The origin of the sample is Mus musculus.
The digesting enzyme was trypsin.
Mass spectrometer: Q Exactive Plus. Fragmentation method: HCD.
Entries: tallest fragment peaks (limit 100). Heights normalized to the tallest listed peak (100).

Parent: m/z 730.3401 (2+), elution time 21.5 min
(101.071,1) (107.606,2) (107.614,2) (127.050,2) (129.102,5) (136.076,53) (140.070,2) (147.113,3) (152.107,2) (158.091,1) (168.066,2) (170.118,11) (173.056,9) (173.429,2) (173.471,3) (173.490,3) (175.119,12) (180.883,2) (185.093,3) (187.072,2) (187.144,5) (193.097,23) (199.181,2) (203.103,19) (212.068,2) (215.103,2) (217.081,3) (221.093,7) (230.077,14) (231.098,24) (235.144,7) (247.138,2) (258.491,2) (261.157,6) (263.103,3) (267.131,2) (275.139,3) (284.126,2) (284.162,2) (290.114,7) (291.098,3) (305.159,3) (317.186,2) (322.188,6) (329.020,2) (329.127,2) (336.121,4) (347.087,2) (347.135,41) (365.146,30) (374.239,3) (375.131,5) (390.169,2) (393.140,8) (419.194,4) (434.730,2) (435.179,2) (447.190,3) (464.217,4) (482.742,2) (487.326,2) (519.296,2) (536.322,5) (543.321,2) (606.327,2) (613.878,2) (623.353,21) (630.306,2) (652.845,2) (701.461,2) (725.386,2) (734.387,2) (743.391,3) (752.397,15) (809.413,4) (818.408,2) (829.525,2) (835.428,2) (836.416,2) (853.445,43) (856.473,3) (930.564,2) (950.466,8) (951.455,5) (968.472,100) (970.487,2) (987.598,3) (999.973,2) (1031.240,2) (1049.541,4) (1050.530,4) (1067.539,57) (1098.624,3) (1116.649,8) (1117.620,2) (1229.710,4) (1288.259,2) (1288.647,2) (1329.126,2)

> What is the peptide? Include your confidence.
  GDGYVDTESK[+86.0368]FR | 90%

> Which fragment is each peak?
136.076  Y immonium
158.091  y1-NH3
173.056  b2
175.119  y1
193.097  int(GY-CO)
203.103  int(TE-CO)
212.068  b3-H2O
215.103  int(VD)
217.081  int(DT)
221.093  int(GY)
230.077  b3
231.098  int(TE)
305.159  y2-NH3
322.188  y2
336.121  int(DGY)
365.146  a4
375.131  b4-H2O
393.140  b4
519.296  y3-NH3
536.322  y3
606.327  y4-NH3
623.353  y4
734.387  y5-H2O
752.397  y5
835.428  y6-H2O
836.416  y6-NH3
853.445  y6
950.466  y7-H2O
968.472  y7
1067.539  y8

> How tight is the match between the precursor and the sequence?
+2.0 ppm, based on a calculated m/z of 730.3386.

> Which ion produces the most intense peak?
Ion: y7. m/z: 968.472. Corresponds to the last 7 residues (DTESKFR), charge 1+.

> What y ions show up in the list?
y1, y2, y3, y4, y5, y6, y7 and y8.

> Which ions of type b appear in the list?
b2, b3 and b4.